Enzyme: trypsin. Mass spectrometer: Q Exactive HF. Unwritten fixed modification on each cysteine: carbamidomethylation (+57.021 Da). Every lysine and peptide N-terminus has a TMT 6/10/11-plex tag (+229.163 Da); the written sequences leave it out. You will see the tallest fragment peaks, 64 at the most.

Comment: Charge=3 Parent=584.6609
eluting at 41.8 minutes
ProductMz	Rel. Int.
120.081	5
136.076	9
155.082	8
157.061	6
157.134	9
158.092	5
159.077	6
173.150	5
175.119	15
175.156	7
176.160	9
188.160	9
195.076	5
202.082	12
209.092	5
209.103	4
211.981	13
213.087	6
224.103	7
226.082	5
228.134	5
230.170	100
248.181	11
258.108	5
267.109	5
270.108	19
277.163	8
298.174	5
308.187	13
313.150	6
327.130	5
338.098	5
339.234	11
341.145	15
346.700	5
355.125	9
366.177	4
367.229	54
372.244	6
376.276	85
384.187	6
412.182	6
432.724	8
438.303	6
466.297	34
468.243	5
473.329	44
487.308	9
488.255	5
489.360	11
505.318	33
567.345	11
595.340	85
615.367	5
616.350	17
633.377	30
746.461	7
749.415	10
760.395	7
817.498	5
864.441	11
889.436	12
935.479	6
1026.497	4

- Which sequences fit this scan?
  #1 HVEPGN(deam)AAIQEK (confidence 99%)

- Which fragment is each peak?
  155.082 (internal-PG) | 230.170 (intact tag) | 258.108 (internal-QE) | 270.108 (internal-PGN(deam)) | 298.174 (b3^2) | 308.187 (y3-H2O^2) | 339.234 (a1) | 341.145 (internal-PGN(deam)A) | 346.700 (b4^2) | 367.229 (b1) | 376.276 (y1) | 412.182 (internal-PGN(deam)AA) | 432.724 (b6^2) | 438.303 (a2) | 466.297 (b2) | 468.243 (b7^2) | 487.308 (y2-H2O) | 505.318 (y2) | 567.345 (a3) | 595.340 (b3) | 615.367 (y3-H2O) | 616.350 (y3-NH3) | 633.377 (y3) | 746.461 (y4) | 749.415 (b5) | 817.498 (y5) | 864.441 (b6) | 935.479 (b7)